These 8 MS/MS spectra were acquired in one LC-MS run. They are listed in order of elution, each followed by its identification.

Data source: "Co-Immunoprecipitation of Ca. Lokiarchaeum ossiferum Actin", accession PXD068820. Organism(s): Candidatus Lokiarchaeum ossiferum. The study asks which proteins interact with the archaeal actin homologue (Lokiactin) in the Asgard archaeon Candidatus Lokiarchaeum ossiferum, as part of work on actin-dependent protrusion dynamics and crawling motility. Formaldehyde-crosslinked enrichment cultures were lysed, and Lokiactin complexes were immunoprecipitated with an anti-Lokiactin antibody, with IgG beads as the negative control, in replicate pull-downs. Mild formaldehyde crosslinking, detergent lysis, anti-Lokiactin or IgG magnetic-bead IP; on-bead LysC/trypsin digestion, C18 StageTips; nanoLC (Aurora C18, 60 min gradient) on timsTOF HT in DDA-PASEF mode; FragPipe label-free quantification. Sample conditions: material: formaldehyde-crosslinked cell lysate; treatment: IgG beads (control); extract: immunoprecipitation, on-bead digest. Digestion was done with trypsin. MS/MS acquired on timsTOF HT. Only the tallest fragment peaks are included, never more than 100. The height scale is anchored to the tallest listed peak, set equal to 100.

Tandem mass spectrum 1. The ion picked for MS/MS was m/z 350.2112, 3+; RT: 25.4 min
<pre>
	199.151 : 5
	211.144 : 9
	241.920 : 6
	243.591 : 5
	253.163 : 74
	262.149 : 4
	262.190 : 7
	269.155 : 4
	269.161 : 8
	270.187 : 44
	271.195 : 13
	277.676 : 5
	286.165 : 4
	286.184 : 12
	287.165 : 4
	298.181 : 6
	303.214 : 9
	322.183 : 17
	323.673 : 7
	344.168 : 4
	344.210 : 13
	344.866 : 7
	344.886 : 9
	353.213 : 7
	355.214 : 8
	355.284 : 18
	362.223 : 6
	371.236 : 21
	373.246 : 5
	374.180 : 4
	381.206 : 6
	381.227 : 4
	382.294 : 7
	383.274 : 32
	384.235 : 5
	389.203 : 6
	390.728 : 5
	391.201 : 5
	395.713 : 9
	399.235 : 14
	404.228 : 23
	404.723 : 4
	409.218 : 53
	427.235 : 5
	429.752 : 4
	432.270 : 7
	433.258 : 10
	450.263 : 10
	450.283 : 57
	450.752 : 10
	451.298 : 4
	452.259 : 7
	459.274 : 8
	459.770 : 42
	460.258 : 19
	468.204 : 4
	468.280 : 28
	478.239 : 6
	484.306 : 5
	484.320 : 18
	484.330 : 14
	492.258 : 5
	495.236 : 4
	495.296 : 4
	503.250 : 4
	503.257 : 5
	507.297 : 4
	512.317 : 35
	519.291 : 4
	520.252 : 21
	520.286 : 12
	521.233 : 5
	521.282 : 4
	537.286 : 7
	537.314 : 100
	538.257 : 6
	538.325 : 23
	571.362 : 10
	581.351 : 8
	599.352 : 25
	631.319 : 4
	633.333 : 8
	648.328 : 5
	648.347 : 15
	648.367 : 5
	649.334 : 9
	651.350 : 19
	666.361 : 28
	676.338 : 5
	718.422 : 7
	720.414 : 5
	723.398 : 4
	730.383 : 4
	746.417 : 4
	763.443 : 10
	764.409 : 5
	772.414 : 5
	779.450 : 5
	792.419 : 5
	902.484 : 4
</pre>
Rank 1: LRLESFRK, firm
Molecular formula: C47H81N15O12 | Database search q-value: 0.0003 | Source protein: Methionine aminopeptidase (NEF87_004454, A0ABY6I018)
Ion assignments:
303.214: y2
450.283: y3
537.314: y4
269.161: y4²⁺
666.361: y5
779.450: y6
468.280: y7²⁺
270.187: b2
383.274: b3
512.317: b4
599.352: b5
746.417: b6
286.184: y2-NH3
432.270: y3-H2O
433.258: y3-NH3
520.286: y4-NH3
648.347: y5-H2O
649.334: y5-NH3
459.274: y7-H2O²⁺
459.770: y7-NH3²⁺
253.163: b2-NH3
495.296: b4-NH3
581.351: b5-H2O
355.284: a3
718.422: a6
344.210: precursor-H2O³⁺
381.227: int RLE-H2O
399.235: int RLE
520.252: int ESFR

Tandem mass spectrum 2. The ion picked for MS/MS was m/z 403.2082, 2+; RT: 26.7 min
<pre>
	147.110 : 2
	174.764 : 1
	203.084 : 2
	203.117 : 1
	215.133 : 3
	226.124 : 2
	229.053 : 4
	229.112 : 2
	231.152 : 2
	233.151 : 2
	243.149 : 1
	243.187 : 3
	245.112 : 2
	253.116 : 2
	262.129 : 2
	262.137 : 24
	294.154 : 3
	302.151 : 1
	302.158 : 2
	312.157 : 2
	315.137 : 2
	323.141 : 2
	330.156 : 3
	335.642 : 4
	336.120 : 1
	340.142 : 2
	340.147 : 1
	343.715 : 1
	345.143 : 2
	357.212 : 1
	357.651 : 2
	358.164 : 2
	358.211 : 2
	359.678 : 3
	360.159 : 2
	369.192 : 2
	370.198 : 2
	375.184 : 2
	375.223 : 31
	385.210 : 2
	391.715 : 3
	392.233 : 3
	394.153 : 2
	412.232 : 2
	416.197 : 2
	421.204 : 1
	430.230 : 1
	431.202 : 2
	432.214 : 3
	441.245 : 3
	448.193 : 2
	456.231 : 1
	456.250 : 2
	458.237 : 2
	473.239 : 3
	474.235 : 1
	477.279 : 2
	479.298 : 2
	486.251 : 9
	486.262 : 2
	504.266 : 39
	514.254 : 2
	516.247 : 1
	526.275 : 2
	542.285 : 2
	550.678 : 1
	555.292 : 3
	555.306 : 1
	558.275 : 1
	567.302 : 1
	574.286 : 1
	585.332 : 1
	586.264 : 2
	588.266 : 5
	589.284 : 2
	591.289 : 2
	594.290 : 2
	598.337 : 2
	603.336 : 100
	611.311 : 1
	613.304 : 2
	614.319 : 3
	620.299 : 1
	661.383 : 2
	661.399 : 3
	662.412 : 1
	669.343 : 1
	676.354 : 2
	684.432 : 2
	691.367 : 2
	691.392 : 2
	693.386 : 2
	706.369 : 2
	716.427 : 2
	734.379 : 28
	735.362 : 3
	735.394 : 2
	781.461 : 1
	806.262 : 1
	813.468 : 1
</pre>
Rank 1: AMVELDK, firm
Molecular formula: C34H60N8O12S | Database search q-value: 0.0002 | Source protein: Formate dehydrogenase subunit beta (NEF87_000179, A0ABY6HMU2)
Ion assignments:
262.137: y2
375.223: y3
504.266: y4
603.336: y5
734.379: y6
203.084: b2
302.151: b3
431.202: b4
245.112: y2-NH3
357.212: y3-H2O
486.251: y4-H2O
585.332: y5-H2O
526.275: b5-H2O
360.159: int MVE
473.239: int MVEL

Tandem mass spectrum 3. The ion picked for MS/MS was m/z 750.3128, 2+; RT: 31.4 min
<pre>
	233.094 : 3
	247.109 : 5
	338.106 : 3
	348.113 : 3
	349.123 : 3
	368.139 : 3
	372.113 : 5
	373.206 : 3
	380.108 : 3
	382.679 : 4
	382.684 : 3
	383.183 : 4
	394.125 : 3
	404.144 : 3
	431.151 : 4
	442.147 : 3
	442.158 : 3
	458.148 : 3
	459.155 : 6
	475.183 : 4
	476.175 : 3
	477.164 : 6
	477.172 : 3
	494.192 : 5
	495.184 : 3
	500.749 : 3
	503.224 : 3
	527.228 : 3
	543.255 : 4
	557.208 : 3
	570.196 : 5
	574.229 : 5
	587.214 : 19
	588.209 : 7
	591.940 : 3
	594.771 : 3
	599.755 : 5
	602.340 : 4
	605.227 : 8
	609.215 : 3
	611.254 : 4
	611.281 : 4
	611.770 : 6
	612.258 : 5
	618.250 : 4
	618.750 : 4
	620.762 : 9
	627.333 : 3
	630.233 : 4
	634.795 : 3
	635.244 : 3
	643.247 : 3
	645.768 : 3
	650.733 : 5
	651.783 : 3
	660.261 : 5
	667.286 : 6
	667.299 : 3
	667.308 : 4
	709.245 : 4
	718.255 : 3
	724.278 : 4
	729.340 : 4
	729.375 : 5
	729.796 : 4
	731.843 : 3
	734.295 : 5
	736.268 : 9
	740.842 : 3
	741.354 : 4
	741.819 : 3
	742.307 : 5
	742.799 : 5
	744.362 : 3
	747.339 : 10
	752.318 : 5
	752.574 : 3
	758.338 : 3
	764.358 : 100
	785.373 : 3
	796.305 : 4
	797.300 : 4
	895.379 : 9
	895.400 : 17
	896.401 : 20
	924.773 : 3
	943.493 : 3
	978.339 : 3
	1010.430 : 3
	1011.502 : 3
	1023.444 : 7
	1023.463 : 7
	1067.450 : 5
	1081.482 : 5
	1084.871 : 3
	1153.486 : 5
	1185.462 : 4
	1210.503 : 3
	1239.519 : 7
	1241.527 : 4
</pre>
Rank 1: EMSEQMPDGSNFK, good
Molecular formula: C61H94N16O24S2 | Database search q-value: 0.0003 | Source protein: Elongation factor 2 (NEF87_001175, A0ABY6HN09)
Ion assignments:
667.308: y6
764.358: y7
382.684: y7²⁺
895.400: y8
1023.463: y9
477.164: b4
605.227: b5
736.268: b6
747.339: y7-NH3
503.224: y9-H2O²⁺
459.155: b4-H2O
587.214: b5-H2O
718.255: b6-H2O
233.094: a2

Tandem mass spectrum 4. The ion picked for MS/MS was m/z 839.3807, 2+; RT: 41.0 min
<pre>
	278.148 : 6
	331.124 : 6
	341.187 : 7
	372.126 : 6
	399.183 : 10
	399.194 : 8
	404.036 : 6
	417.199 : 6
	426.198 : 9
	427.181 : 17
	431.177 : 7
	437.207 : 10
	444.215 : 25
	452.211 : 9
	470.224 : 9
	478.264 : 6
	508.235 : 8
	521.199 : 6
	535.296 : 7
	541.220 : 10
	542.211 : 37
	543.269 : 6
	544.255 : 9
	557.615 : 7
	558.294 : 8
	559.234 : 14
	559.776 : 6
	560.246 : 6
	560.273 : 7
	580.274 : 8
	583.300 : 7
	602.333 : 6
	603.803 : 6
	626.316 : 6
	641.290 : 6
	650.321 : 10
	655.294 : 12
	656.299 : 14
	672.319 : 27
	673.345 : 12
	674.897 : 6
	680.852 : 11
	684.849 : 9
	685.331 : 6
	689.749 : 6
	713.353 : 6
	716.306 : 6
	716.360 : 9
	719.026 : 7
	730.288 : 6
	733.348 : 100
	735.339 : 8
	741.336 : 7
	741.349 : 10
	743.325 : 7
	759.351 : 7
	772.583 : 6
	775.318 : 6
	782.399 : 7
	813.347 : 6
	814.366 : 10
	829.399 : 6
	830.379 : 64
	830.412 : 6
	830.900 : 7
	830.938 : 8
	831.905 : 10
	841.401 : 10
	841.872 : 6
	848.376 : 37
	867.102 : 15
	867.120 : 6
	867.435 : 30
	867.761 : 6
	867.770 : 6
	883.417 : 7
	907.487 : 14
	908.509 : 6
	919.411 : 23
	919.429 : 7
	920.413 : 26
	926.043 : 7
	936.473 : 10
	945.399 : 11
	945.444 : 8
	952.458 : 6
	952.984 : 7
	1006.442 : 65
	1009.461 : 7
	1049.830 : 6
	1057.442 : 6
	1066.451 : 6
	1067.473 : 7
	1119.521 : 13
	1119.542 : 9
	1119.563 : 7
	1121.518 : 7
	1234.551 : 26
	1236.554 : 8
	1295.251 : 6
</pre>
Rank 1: QTDVDLSADPQAMMR, firm
Molecular formula: C67H112N20O26S2 | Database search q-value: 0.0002 | Source protein: Chaperone protein DnaK (dnaK, A0ABY6HR90)
Ion assignments:
508.235: y4
733.348: y6
848.376: y7
919.411: y8
1006.442: y9
1119.521: y10
560.273: y10²⁺
1234.551: y11
559.234: b5
672.319: b6
759.351: b7
830.379: b8
716.306: y13-NH3²⁺
426.198: b4-H2O
427.181: b4-NH3
541.220: b5-H2O
542.211: b5-NH3
655.294: b6-NH3
741.336: b7-H2O
431.177: int TDVD
920.413: y8 13C

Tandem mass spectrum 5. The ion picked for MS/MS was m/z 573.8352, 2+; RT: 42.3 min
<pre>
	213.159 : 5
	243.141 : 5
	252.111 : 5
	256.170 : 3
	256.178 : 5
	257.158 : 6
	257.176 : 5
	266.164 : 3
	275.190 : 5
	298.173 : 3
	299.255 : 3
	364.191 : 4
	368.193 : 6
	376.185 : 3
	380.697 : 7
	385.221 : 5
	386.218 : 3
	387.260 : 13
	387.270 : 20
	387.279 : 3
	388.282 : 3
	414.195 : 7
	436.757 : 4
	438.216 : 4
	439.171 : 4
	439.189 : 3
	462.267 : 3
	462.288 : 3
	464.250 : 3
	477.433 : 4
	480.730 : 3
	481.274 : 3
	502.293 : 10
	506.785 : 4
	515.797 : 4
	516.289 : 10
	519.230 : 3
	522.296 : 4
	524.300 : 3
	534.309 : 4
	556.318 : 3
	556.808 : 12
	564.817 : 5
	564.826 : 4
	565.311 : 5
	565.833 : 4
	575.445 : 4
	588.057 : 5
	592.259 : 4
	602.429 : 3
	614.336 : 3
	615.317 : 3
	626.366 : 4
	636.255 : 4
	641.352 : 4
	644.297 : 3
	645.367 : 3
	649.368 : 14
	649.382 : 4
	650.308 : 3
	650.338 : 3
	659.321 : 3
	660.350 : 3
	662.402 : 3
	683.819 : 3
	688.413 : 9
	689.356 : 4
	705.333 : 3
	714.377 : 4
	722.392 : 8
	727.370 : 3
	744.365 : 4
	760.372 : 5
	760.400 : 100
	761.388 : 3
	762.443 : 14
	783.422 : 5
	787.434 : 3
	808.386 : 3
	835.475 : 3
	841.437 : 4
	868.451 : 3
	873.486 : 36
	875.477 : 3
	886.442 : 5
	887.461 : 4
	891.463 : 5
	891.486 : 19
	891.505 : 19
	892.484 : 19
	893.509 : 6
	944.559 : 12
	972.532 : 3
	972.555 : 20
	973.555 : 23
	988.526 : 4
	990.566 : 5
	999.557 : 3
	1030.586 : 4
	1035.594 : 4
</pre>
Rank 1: VREIFDIVR, firm
Molecular formula: C52H87N15O14 | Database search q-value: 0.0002 | Source protein: Acetate--CoA ligase [ADP-forming] I (NEF87_001703, A0ABY6HPG9)
Ion assignments:
387.270: y3
502.293: y4
649.368: y5
762.443: y6
891.486: y7
524.300: y8²⁺
256.178: b2
385.221: b3
645.367: b5
760.400: b6
380.697: b6²⁺
873.486: b7
972.555: b8
257.158: y2-NH3
243.141: y4-NH3²⁺
1030.586: y8-NH3
515.797: y8-NH3²⁺
368.193: b3-NH3
481.274: b4-NH3
944.559: a8
564.826: precursor-H2O²⁺
565.311: precursor-NH3²⁺
213.159: int IV
376.185: int IFD
892.484: y7 13C
973.555: b8 13C

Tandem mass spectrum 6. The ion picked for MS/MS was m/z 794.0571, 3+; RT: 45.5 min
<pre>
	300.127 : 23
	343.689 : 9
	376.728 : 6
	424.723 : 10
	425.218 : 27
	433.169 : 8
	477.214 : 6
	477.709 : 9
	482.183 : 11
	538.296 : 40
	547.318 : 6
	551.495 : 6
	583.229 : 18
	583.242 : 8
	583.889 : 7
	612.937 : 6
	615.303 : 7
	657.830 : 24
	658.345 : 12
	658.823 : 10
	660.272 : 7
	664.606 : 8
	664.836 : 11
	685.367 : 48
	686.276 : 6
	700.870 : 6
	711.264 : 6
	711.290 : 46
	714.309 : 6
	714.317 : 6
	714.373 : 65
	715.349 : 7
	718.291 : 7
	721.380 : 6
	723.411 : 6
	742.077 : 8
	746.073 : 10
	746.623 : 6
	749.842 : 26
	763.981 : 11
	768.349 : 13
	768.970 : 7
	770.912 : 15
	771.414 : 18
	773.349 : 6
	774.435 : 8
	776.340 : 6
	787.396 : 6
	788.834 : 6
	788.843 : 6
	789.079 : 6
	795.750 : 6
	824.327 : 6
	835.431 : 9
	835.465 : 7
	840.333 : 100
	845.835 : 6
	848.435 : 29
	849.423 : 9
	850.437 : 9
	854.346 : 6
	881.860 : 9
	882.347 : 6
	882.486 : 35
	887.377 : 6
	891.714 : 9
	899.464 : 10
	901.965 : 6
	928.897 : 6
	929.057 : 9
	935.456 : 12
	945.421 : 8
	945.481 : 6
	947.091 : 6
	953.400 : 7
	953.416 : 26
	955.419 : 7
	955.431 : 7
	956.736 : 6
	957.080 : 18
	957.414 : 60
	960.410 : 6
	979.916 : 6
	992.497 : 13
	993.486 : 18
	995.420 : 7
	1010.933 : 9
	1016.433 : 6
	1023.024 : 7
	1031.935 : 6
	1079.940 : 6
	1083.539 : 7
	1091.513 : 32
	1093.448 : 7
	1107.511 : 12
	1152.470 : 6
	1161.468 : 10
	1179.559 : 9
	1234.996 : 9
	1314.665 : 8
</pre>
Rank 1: VVAVREPMPYGDLIEQTC[+57.0215]M[+15.9949]R, good
Molecular formula: C101H166N28O32S3 | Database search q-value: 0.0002 | Source protein: GTPase (NEF87_004676, A0ABY6I0P9)
Ion assignments:
482.183: y3
583.229: y4
711.290: y5
840.333: y6
953.416: y7
477.214: y7²⁺
749.842: y12²⁺
1091.513: y18²⁺
882.486: b8
1314.665: b12
657.830: b12²⁺
714.373: b13²⁺
770.912: b14²⁺
835.431: b15²⁺
899.464: b16²⁺
776.340: y6-CH4SO
433.169: int PYGD
771.414: b14²⁺ 13C

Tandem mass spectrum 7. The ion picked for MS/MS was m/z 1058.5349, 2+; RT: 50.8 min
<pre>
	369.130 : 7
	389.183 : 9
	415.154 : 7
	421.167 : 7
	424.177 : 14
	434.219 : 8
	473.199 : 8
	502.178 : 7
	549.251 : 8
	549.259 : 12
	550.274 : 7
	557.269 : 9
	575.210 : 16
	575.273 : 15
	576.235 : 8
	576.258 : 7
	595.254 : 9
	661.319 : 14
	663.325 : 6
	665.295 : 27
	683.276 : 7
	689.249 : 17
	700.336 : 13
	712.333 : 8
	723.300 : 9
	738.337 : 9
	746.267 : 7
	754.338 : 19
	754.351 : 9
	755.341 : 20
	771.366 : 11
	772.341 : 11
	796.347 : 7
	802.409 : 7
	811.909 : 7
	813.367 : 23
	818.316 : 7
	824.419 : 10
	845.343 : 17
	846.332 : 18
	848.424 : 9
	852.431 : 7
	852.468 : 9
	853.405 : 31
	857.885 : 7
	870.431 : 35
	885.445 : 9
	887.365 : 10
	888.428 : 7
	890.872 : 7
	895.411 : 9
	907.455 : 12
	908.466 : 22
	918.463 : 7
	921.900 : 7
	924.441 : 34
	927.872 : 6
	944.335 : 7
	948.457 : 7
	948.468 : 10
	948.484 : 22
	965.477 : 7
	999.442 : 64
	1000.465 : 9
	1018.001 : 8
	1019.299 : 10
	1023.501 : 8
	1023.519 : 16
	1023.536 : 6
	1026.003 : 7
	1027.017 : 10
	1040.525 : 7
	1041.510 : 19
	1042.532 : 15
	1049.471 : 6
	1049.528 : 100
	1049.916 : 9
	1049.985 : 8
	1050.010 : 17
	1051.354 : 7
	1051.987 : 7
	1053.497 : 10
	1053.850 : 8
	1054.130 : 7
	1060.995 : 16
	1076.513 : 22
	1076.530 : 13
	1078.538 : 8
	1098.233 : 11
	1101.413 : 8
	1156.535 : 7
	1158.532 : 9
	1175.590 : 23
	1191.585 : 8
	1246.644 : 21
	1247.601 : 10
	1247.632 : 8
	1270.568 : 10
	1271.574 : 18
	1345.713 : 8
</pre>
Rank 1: QPSQSTAAVAVGASTVNWWR, good
Molecular formula: C93H142N28O29 | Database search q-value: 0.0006 | Source protein: Peptidase S8/S53 domain-containing protein (NEF87_001474, A0ABY6HNV3)
Ion assignments:
661.319: y4
948.468: y7
1076.530: y9
1175.590: y10
1246.644: y11
1345.713: y12
700.336: b7
771.366: b8
870.431: b9
1040.525: b11
424.177: b4-NH3
754.338: b8-NH3
852.431: b9-H2O
853.405: b9-NH3
924.441: b10-NH3
1023.519: b11-NH3
1049.528: precursor-H2O²⁺
1050.010: precursor-NH3²⁺

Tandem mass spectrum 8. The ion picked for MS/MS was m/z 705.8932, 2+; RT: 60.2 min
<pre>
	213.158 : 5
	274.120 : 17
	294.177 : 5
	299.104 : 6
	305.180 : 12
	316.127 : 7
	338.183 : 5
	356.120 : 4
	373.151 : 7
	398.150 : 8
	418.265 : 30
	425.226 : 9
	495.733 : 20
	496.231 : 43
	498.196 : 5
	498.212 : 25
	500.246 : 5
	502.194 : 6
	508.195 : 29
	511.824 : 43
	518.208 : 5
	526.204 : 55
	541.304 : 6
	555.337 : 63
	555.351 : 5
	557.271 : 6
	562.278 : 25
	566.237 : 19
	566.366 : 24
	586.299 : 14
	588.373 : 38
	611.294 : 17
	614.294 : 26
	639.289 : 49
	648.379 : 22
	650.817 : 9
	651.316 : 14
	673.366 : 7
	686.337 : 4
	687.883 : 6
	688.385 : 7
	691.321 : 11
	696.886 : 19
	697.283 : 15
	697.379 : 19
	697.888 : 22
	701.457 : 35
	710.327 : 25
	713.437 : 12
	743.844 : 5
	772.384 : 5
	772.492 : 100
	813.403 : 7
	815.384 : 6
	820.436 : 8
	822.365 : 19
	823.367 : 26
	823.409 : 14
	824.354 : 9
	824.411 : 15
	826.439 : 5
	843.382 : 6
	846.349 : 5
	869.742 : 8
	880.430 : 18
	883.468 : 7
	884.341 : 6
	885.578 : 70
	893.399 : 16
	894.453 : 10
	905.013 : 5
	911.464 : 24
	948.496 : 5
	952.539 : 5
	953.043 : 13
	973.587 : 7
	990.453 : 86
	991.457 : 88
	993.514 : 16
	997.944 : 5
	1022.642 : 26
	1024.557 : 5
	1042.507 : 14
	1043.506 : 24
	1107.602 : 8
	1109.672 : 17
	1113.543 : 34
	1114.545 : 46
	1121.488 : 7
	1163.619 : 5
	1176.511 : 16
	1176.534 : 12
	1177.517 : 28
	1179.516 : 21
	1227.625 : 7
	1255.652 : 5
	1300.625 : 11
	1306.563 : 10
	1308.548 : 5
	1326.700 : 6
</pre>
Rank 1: DWSHIALGLLGTK, firm
Molecular formula: C65H103N17O18 | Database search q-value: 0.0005 | Source protein: pyruvate synthase (NEF87_002875, A0ABY6HSU5)
Ion assignments:
305.180: y3
418.265: y4
588.373: y6
701.457: y7
772.492: y8
885.578: y9
1022.642: y10
511.824: y10²⁺
1109.672: y11
555.337: y11²⁺
648.379: y12²⁺
526.204: b4
639.289: b5
710.327: b6
823.409: b7
880.430: b8
993.514: b9
1163.619: b11
508.195: b4-H2O
274.120: a2
498.212: a4
611.294: a5
696.886: precursor-H2O²⁺
697.379: precursor-NH3²⁺
338.183: int SHI